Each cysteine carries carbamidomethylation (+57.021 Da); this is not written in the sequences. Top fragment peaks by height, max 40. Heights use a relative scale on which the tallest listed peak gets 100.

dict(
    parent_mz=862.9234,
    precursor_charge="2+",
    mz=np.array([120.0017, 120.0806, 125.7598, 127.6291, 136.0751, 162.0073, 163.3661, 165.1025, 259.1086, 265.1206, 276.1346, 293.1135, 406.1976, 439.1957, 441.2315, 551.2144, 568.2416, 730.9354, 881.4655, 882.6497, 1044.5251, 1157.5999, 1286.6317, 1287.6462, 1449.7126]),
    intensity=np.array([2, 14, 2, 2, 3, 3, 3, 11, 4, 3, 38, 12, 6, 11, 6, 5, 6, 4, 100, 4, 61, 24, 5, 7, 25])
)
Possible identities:
* FQYEIYPSGGIHASR	very likely, 90%
PTMs: none | Molecular formula: C79H113N21O23 | Precursor error: +0.2 ppm | Cleavages seen: 5 of 14 | Neutral mass: 1723.832 Da | Residues whose order the peaks leave open: F1-Q2, P7-R15
Identified fragments: imm(F) 120.0806 | imm(Y) 136.0751 | b2-NH3+ 259.1086 | internal YE-CO 265.1206 | b2+ 276.1346 | internal YE 293.1135 | internal YEI 406.1976 | b3+ 439.1957 | y9++ 441.2315 | b4-NH3+ 551.2144 | b4+ 568.2416 | y9+ 881.4655 | y10+ 1044.5251 | y11+ 1157.5999 | y12+ 1286.6317 | y12+ M+1 1287.6462 | y13+ 1449.7126

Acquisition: Species in the dataset: Spodoptera frugiperda and Trichoplusia ni. Conditions of this sample: strain: High Five; material: cells; extract: tryptic peptides, high pH reversed-phase prefractionated; method: MaxQuant Andromeda peak list, HCD FTMS. Proteins were cut into peptides with trypsin. Fragment m/z values are singly charged equivalents where a charge could be assigned, and as recorded otherwise.